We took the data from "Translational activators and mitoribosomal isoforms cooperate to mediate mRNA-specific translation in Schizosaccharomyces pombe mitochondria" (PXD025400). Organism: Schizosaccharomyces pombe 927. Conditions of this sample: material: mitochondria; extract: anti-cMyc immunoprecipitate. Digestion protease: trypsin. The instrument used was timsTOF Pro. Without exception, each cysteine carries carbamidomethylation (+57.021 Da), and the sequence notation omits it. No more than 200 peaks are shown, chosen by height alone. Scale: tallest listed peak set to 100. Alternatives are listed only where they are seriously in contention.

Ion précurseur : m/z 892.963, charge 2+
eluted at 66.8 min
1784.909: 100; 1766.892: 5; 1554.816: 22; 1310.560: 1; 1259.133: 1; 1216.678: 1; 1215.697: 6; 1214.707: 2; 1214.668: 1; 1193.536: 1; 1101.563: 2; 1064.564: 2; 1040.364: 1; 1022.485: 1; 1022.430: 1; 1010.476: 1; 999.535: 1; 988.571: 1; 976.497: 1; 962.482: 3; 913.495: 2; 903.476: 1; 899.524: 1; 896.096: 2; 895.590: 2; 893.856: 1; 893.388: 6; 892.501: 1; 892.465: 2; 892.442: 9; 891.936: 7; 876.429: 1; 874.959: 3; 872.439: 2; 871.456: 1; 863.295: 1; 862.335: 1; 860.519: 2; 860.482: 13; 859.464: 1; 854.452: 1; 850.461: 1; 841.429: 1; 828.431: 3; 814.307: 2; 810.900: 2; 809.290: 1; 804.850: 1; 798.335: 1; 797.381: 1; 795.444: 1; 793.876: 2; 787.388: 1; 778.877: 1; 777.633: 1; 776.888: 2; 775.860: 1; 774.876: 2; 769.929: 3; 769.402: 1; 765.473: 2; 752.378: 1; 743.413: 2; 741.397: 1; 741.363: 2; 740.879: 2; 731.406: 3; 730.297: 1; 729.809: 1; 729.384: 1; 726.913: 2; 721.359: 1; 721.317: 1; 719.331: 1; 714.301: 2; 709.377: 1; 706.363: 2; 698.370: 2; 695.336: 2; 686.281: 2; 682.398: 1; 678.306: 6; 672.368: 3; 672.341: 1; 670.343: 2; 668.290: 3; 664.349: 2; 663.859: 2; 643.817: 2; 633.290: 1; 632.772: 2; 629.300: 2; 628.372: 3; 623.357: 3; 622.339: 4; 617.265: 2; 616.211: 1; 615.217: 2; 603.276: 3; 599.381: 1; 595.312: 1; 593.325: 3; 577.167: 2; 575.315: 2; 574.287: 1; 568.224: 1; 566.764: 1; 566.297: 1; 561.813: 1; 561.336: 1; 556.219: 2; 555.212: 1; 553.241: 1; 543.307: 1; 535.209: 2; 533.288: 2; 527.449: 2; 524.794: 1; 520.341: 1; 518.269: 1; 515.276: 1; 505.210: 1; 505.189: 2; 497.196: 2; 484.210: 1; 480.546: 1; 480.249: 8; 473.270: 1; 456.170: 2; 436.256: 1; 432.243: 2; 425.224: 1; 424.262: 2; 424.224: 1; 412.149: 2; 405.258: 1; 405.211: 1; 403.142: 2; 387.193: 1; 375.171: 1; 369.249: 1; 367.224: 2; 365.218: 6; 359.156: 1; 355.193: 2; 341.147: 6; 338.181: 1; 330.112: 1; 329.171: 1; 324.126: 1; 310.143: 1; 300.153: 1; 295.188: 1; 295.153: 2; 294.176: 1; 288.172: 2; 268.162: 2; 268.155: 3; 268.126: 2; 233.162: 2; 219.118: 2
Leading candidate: [Acetyl]-STPNEPEKPGIIDAFK
Confidence: 0.99
Alternatives: none
Protein match: Cytochrome c oxidase assembly protein cox20, mitochondrial (cox20, G2TRP9); Neutral mass: 1783.911 Da; Residues whose order the peaks leave open: G10-I11, F15-K16
Matched peaks: internal PGI 268.16, y2 294.18, a3 300.15, b3-H2O 310.14, internal PNE 341.15, y3 365.22, y4 480.25, y5-H2O 575.32, y5 593.33, y12-NH3²⁺ 663.86, b6 668.29, y12²⁺ 672.37, internal PNEPEK 695.34, y13²⁺ 729.38, y14-NH3²⁺ 769.40, b15-H2O²⁺ 810.90, y15²⁺ 828.43, y8 860.48, y9 988.57, b9 1022.49, y11 1214.67, y14 1554.82, prec 1784.91